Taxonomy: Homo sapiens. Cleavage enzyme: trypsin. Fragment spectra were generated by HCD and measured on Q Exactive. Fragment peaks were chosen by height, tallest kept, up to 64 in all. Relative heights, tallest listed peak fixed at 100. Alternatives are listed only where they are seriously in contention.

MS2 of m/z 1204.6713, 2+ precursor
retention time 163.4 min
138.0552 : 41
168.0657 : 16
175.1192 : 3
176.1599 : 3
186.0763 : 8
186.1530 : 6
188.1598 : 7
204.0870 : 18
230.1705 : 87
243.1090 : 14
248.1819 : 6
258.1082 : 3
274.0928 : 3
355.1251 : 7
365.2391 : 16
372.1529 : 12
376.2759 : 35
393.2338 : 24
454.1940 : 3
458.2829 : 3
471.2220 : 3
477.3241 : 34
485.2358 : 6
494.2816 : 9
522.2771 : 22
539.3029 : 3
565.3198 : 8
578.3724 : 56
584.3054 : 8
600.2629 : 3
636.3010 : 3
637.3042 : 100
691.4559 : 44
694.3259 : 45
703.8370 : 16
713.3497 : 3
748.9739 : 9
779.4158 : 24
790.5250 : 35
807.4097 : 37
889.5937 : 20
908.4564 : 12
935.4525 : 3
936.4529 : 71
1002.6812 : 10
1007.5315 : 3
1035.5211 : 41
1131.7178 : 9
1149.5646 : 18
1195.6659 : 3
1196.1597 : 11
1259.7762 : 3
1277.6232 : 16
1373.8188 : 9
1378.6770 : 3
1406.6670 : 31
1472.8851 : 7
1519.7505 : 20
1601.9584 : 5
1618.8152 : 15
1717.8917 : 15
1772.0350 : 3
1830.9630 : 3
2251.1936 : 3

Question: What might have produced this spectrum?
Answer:
- [TMT6plex]-YEDGIEVNQEIVVITTK[TMT6plex] (prob. 0.99)

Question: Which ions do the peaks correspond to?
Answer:
| m/z | ion |
|---|---|
| 230.1705 | intact tag |
| 243.1090 | int NQ |
| 258.1082 | int QE |
| 365.2391 | a(1) |
| 372.1529 | int NQE |
| 376.2759 | y(1) |
| 393.2338 | b(1) |
| 471.2220 | int EVNQ |
| 477.3241 | y(2) |
| 485.2358 | int NQEI |
| 494.2816 | a(2) |
| 522.2771 | b(2) |
| 578.3724 | y(3) |
| 637.3042 | b(3) |
| 691.4559 | y(4) |
| 694.3259 | b(4) |
| 779.4158 | a(5) |
| 790.5250 | y(5) |
| 807.4097 | b(5) |
| 889.5937 | y(6) |
| 908.4564 | a(6) |
| 936.4529 | b(6) |
| 1002.6812 | y(7) |
| 1007.5315 | a(7) |
| 1035.5211 | b(7) |
| 1131.7178 | y(8) |
| 1149.5646 | b(8) |
| 1195.6659 | precursor-H2O++ |
| 1196.1597 | precursor-NH3++ |
| 1259.7762 | y(9) |
| 1277.6232 | b(9) |
| 1373.8188 | y(10) |
| 1378.6770 | a(10) |
| 1406.6670 | b(10) |
| 1472.8851 | y(11) |
| 1519.7505 | b(11) |
| 1618.8152 | b(12) |
| 1717.8917 | b(13) |
| 1772.0350 | y(14) |
| 1830.9630 | b(14) |